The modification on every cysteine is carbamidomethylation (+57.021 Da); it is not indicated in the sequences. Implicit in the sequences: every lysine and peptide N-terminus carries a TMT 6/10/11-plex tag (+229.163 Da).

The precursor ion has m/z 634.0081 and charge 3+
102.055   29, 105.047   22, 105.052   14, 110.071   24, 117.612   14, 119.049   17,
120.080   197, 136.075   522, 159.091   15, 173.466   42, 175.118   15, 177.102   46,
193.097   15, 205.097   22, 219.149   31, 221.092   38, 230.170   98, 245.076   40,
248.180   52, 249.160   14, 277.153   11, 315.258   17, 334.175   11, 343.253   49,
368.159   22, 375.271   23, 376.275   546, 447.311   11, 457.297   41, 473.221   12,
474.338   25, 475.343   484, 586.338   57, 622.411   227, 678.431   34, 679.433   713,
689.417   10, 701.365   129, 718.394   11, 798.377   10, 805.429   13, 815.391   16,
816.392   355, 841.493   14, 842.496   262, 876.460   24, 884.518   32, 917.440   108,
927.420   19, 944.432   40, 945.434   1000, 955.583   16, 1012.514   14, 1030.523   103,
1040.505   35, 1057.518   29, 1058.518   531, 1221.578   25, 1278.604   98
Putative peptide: INEDDELYGFVK
Assignment confidence: secure, 99%
Mods: only the fixed ones; Calculated mass: 1899.0031 Da; Explained intensity: 91%; Source protein: Putative very-long-chain protein (CTHT_0040520, G0SA02); Position in protein: 592-603; Residues the ladder does not order: none
Interpreted peaks: 102.055 -> imm. E; 120.080 -> imm. F; 136.075 -> imm. Y; 177.102 -> internal-GF-CO; 193.097 -> internal-YG-CO; 205.097 -> internal-GF; 221.092 -> internal-YG; 230.170 -> tag ion; 245.076 -> internal-ED; 249.160 -> internal-LY-CO; 277.153 -> internal-LY; 315.258 -> a(1); 334.175 -> internal-LYG; 343.253 -> b(1); 368.159 -> internal-YGF; 376.275 -> y(1); 457.297 -> b(2); 475.343 -> y(2); 586.338 -> b(3); 622.411 -> y(3); 679.433 -> y(4); 701.365 -> b(4); 798.377 -> b(5)-H2O; 816.392 -> b(5); 842.496 -> y(5); 917.440 -> a(6); 927.420 -> b(6)-H2O; 945.434 -> b(6); 955.583 -> y(6); 1030.523 -> a(7); 1040.505 -> b(7)-H2O; 1058.518 -> b(7); 1221.578 -> b(8); 1278.604 -> b(9)

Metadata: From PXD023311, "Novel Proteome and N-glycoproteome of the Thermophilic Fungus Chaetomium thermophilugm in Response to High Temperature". Sample origin: Thermochaetoides thermophila. Experimental condition: strain: CGMCC 3.17990; material: mycelium; medium: CCM medium; time: 3 days growth; temperature: 30, 50 and 55 °C mixed in one TMT set; fraction: 8. The proteins were cleaved with trypsin. The measurements used Q Exactive Plus as the mass spectrometer and HCD for fragmentation.